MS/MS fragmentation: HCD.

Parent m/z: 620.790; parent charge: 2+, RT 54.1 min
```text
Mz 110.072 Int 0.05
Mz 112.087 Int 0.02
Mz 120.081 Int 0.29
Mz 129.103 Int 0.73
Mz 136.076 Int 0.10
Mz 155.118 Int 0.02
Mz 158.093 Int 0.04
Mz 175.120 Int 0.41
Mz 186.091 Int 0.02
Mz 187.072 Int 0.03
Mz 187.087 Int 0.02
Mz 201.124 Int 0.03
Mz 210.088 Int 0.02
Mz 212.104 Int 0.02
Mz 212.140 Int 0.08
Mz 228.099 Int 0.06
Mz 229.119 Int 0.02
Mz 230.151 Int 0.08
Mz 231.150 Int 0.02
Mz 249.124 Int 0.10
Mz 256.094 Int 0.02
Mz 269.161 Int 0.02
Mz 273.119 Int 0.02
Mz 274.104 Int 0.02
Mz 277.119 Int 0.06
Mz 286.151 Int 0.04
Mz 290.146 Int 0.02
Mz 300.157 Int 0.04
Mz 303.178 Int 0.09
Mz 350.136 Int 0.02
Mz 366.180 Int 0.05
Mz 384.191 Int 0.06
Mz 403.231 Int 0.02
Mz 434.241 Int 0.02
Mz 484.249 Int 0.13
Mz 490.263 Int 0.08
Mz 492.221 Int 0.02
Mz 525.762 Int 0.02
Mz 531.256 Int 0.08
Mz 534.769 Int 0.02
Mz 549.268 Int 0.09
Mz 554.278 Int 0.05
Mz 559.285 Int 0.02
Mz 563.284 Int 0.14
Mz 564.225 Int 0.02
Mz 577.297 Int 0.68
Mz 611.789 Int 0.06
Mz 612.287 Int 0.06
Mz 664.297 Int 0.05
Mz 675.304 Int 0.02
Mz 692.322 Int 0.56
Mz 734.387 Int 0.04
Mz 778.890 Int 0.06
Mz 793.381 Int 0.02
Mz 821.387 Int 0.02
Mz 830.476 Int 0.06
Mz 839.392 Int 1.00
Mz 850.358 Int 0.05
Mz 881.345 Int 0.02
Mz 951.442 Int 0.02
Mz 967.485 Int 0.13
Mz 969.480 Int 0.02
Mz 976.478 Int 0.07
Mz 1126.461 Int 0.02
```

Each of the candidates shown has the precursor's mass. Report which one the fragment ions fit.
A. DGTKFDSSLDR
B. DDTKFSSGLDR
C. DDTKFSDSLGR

DGTKFDSSLDR, listed as A. b and y ions matched to peaks: 15 for A, 5 for B and 2 for C.

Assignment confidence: probable
Fragment ions:
112.087  Imm-R-NH3
120.081  Imm-F
158.093  y1-NH3
175.120  y1
201.124  internal SL
212.140  internal TK-H2O
229.119  internal LD
230.151  internal TK
256.094  b3-H2O
273.119  y2-NH3
274.104  b3
290.146  y2
350.136  internal FDS
384.191  b4-H2O
403.231  y3
434.241  internal GTKF
484.249  y8 2+
490.263  y4
525.762  y9-H2O 2+
531.256  b5-H2O
534.769  y9 2+
549.268  b5
554.278  y10-H2O 2+
559.285  y5-H2O
563.284  y10 2+
577.297  y5
611.789  precursor-H2O 2+
612.287  precursor-NH3 2+
664.297  b6
675.304  y6-NH3
692.322  y6
821.387  y7-H2O
839.392  y7
951.442  b9
967.485  y8